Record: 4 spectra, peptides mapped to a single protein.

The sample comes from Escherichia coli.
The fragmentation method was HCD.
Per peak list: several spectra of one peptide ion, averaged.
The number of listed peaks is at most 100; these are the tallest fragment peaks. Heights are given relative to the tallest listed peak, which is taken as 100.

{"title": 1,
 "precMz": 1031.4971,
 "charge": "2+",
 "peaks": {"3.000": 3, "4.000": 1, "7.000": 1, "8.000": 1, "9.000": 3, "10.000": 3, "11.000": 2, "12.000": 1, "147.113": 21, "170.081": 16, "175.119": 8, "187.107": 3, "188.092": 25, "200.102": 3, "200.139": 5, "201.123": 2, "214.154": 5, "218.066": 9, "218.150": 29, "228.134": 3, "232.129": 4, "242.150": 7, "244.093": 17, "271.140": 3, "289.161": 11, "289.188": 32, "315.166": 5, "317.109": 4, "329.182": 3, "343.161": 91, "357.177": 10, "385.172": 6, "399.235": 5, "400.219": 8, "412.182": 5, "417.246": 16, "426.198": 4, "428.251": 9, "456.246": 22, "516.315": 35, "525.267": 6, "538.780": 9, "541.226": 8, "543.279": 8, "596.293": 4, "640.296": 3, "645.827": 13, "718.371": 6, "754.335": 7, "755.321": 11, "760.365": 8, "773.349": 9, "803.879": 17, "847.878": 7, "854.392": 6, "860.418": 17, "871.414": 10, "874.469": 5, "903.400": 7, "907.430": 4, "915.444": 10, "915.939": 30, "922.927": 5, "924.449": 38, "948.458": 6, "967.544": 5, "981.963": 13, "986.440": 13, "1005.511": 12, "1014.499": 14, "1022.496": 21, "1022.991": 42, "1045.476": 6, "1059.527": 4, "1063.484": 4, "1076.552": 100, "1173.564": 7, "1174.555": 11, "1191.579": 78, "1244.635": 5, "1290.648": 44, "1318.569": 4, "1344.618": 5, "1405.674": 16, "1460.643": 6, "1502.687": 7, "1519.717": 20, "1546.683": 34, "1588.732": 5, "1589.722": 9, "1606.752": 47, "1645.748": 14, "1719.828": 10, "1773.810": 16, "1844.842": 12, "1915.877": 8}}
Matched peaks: y1 at 147.11, y2 at 218.15, y3 at 289.19, y4 at 417.25, y5 at 516.32, y7 at 718.37, y8 at 874.47, y9 at 1005.51, y10 at 1076.55, y10++ at 538.78, y11 at 1191.58, y11++ at 596.29, y12 at 1290.65, y12++ at 645.83, y13 at 1405.67, y14 at 1519.72, y14++ at 760.37, y15 at 1606.75, y15++ at 803.88, y16 at 1719.83, y16++ at 860.42, y17++ at 924.45, y18++ at 981.96, b3 at 343.16, b4 at 456.25, b5 at 543.28, b8 at 871.41, b9 at 986.44, b12 at 1344.62, b14 at 1546.68, b15 at 1645.75, b16 at 1773.81, b17 at 1844.84, b17++ at 922.93, b18 at 1915.88, y2-H2O at 200.14, y2-NH3 at 201.12, y4-H2O at 399.24, y4-NH3 at 400.22, y10-NH3 at 1059.53, y11-H2O at 1173.56, y11-NH3 at 1174.56, y14-NH3 at 1502.69, y15-H2O at 1588.73, y15-NH3 at 1589.72, y17-H2O++ at 915.44, y17-NH3++ at 915.94, b5-H2O at 525.27, b6-NH3 at 640.30, b7-H2O at 754.34, b7-NH3 at 755.32, b8-NH3 at 854.39, a2 at 187.11, a3 at 315.17, a4 at 428.25, precursor-H2O++ at 1022.50, precursor-NH3++ at 1022.99, int. QA at 200.10, int. QL-CO at 214.15, int. VQ at 228.13, int. QL at 242.15, int. DQ at 244.09, int. QAA at 271.14, int. SND at 317.11, int. QLS at 329.18, int. DQL at 357.18
Potential peptides:
  VDQLSNDVN(+0.98)AMRSDVQAAK | 99%

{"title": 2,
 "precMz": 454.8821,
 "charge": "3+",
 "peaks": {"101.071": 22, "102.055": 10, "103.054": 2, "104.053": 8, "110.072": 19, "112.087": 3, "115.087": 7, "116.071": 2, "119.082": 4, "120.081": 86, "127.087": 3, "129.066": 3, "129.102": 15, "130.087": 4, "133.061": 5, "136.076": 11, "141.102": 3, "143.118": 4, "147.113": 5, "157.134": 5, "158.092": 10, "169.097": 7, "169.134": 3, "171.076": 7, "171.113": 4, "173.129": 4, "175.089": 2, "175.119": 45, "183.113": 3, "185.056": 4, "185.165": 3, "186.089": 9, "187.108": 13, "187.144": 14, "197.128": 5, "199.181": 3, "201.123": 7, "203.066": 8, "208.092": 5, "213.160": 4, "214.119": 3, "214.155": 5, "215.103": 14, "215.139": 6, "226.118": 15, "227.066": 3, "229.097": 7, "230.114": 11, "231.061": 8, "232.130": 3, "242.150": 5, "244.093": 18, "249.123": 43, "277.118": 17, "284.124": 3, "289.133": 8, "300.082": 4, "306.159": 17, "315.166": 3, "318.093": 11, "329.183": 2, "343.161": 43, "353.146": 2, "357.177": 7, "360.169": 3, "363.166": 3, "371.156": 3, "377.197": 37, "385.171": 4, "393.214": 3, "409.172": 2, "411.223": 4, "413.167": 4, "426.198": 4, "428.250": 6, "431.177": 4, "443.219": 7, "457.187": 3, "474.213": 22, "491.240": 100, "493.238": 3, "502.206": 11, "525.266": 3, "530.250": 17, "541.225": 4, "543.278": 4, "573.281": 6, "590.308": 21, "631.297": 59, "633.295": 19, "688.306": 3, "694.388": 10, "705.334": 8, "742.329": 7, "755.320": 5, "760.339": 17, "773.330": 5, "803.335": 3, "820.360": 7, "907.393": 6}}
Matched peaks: y1 at 175.12, y2 at 306.16, y3 at 377.20, y4 at 491.24, y5 at 590.31, y6 at 705.33, y7 at 820.36, y8 at 907.39, b2 at 215.10, b3 at 343.16, b5 at 543.28, b7 at 773.33, y1-NH3 at 158.09, y2-NH3 at 289.13, y3-NH3 at 360.17, y4-NH3 at 474.21, y5-NH3 at 573.28, y6-NH3 at 688.31, y7-NH3 at 803.34, b5-H2O at 525.27, b7-H2O at 755.32, a2 at 187.11, a3 at 315.17, int. SN(+0.98)D-H2O at 300.08, int. SN(+0.98)D at 318.09, int. QLS at 329.18, int. DQL at 357.18, int. LSN(+0.98)D at 431.18, imm Q at 101.07, imm M at 104.05, imm R-NH3 at 112.09
Potential peptides:
  VDQLSN(+0.98)DVNAMR | 99%

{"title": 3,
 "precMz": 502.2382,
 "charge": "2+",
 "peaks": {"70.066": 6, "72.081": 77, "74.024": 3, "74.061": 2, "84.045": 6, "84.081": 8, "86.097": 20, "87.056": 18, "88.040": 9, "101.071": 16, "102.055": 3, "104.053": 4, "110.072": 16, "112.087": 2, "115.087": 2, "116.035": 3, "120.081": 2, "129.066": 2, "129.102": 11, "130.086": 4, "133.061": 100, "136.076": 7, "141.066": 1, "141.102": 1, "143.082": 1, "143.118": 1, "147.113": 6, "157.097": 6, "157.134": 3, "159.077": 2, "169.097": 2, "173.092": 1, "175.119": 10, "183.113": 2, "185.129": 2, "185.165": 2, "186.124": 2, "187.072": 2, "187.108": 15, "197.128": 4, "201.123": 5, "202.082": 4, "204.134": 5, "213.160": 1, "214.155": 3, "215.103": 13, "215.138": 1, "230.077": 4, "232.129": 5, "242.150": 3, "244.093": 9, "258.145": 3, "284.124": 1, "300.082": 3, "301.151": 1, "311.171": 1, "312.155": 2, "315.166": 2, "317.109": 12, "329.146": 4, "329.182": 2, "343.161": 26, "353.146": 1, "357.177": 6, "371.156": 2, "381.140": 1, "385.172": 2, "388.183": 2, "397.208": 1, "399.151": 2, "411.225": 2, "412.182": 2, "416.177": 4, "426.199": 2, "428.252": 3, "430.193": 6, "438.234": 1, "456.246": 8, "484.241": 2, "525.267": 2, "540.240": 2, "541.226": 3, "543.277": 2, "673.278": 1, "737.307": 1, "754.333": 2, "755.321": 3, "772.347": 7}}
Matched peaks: y1 at 133.06, y2 at 232.13, b2 at 215.10, b3 at 343.16, b4 at 456.25, b5 at 543.28, b7 at 772.35, y1-NH3 at 116.04, y3-H2O at 329.15, b4-H2O at 438.23, b5-H2O at 525.27, b7-H2O at 754.33, b7-NH3 at 755.32, a2 at 187.11, a3 at 315.17, a4 at 428.25, int. LS-H2O at 183.11, int. LS at 201.12, int. SN at 202.08, int. QL-CO at 214.16, int. ND at 230.08, int. QL at 242.15, int. DQ at 244.09, int. QLS-H2O at 311.17, int. SND at 317.11, int. QLS at 329.18, int. DQL at 357.18, int. SNDV at 416.18, int. LSND at 430.19, imm V at 72.08, imm Q-NH3 at 84.05, imm L/I at 86.10, imm N at 87.06, imm D at 88.04, imm Q at 101.07
Potential peptides:
  VDQLSNDVN | 99%

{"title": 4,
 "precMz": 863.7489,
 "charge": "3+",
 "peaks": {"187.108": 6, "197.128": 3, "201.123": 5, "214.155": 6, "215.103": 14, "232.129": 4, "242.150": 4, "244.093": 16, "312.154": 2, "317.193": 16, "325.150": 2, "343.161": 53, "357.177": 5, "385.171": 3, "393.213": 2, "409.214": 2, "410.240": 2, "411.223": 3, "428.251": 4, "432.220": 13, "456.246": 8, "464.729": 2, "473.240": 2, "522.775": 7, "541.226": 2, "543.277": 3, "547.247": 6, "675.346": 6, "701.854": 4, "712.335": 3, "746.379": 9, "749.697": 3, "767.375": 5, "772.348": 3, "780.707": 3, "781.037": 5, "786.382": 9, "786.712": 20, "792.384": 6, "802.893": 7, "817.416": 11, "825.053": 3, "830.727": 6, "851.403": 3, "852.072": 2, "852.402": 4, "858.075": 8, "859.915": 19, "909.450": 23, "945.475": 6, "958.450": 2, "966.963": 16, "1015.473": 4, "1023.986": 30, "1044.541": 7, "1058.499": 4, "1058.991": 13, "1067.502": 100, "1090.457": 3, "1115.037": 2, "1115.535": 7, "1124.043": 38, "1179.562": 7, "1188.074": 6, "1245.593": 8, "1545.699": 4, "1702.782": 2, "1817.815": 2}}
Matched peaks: y3 at 317.19, y4 at 432.22, y5 at 547.25, y6 at 675.35, y7 at 746.38, y8 at 817.42, y8++ at 409.21, y9 at 945.48, y9++ at 473.24, y10 at 1044.54, y10++ at 522.78, y13++ at 701.85, y14++ at 767.38, y15++ at 802.89, y16++ at 859.92, y17++ at 909.45, y18++ at 966.96, y19++ at 1023.99, y20++ at 1067.50, y21++ at 1124.04, y21+++ at 749.70, y22++ at 1188.07, y22+++ at 792.38, y23++ at 1245.59, y23+++ at 830.73, b2 at 215.10, b3 at 343.16, b4 at 456.25, b5 at 543.28, b7 at 772.35, b14 at 1545.70, y9-NH3++ at 464.73, y16-NH3++ at 851.40, y18-NH3++ at 958.45, y19-NH3++ at 1015.47, y20-H2O++ at 1058.50, y20-NH3++ at 1058.99, y21-H2O++ at 1115.04, y21-NH3++ at 1115.54, y22-NH3++ at 1179.56, b3-H2O at 325.15, a2 at 187.11, a4 at 428.25, precursor-NH3+++ at 858.08, int. LS at 201.12, int. QL-CO at 214.16, int. QL at 242.15, int. DQ at 244.09, int. DQL at 357.18
Potential peptides:
  VDQLSNDVNAMRSDVQAAKDDAAR | 99%

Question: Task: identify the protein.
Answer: Major outer membrane lipoprotein Lpp (lpp, P69776).

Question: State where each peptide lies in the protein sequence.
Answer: VDQLSNDVN (41-49), VDQLSNDVNAMR (41-52), VDQLSNDVNAMRSDVQAAK (41-59), VDQLSNDVNAMRSDVQAAKDDAAR (41-64).

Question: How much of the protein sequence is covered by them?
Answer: The covered part amounts to 24 of 78 residues (31%).